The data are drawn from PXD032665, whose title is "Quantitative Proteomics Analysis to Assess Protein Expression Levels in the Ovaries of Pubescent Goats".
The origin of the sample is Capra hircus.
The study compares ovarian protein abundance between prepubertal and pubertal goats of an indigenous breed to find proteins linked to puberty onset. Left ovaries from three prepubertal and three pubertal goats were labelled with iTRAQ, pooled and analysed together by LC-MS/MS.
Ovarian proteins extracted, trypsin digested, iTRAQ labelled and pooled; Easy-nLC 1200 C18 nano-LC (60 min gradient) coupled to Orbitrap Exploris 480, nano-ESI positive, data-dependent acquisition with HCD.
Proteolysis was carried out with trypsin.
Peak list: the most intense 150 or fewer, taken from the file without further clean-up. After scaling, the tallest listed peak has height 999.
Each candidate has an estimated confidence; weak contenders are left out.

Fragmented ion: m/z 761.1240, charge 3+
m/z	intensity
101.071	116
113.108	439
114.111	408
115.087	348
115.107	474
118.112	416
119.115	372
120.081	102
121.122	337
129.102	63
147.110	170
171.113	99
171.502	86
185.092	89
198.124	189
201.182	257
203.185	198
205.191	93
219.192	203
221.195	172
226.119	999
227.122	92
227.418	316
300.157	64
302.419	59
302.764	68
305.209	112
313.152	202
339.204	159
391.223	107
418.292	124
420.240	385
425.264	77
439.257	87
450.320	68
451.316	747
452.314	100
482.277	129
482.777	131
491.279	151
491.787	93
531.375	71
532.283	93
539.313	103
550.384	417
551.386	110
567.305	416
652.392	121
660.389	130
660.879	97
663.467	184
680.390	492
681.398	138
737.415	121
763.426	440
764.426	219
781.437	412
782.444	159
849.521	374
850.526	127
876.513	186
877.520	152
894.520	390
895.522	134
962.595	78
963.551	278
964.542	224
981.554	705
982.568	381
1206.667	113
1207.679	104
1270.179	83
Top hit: [iTRAQ8plex]-DFLTISPQLLGELVK[iTRAQ8plex] (99%)
Mods: an iTRAQ 8-plex tag on the N-terminus and an iTRAQ 8-plex tag on K15
Chemical formula: C92[13C]14H177N23[15N]2O29
Mass error: -2.3 ppm
Matched intensity: 68%
Protein: Transaldolase (TALDO1, A0A452E613)
Taxon: Capra hircus
Observed mass: 2280.350 Da
Stretches of unproven order: P7-Q8, L9-E12
Labelled peaks: imm. Q = 101.071, reporter = 113.108, reporter = 114.111, reporter = 115.107, reporter = 118.112, reporter = 119.115, reporter = 121.122, internal LG = 171.113, internal SP = 185.092, internal PQ-CO = 198.124, internal PQ = 226.119, internal PQ iso1 = 227.122, whole tag = 305.209, internal SPQ = 313.152, internal PQL = 339.204, b1 = 420.240, y1 = 451.316, a2 = 539.313, y2 = 550.384, y2 iso1 = 551.386, b2 = 567.305, a3 = 652.392, y3 = 663.467, b3 = 680.390, b3 iso1 = 681.398, b4-H2O = 763.426, b4-H2O iso1 = 764.426, b4 = 781.437, b4 iso1 = 782.444, b5-H2O = 876.513, b5-H2O iso1 = 877.520, b5 = 894.520, b5 iso1 = 895.522, b6-H2O = 963.551, b6 = 981.554, b8 = 1206.667, b8 iso1 = 1207.679